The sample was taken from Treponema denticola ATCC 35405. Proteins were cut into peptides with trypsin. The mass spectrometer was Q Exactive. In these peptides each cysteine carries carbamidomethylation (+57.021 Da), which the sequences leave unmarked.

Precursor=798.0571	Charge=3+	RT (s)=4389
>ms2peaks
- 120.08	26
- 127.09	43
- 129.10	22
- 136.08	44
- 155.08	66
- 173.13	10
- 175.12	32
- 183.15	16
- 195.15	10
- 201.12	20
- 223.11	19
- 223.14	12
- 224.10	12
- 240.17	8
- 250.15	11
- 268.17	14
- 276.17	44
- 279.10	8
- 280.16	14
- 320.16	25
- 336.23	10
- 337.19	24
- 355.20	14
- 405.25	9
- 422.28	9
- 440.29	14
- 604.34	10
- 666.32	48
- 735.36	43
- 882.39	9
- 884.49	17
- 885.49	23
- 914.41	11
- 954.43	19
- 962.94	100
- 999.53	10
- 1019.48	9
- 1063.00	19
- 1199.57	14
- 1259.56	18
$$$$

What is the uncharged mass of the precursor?
Taking the proton mass 1.00728 off the m/z and then multiplying by 3 gives 2391.149 Da.

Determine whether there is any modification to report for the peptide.
No modifications to list.

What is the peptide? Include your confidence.
GPLSLPGGEDNRGFITDNFETR - 99%

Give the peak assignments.
y17^2: 962.94
b2: 155.08
y5: 666.32
y2: 276.17
y12^2: 735.36
a2: 127.09
y1: 175.12
Imm-F: 120.08
b4-18: 337.19
int LS: 201.12
y17-17^2: 954.43
y19^2: 1063.00
y10: 1199.57
b4: 355.20
b3: 268.17
y16^2: 914.41
b3-18: 250.15
int LS-28: 173.13
b7-18: 604.34
y18^2: 1019.48
y7: 882.39
a3: 240.17

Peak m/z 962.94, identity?
m/z 962.94 represents y17^2, namely the last 17 residues (PGGEDNRGFITDNFETR), charge 2+.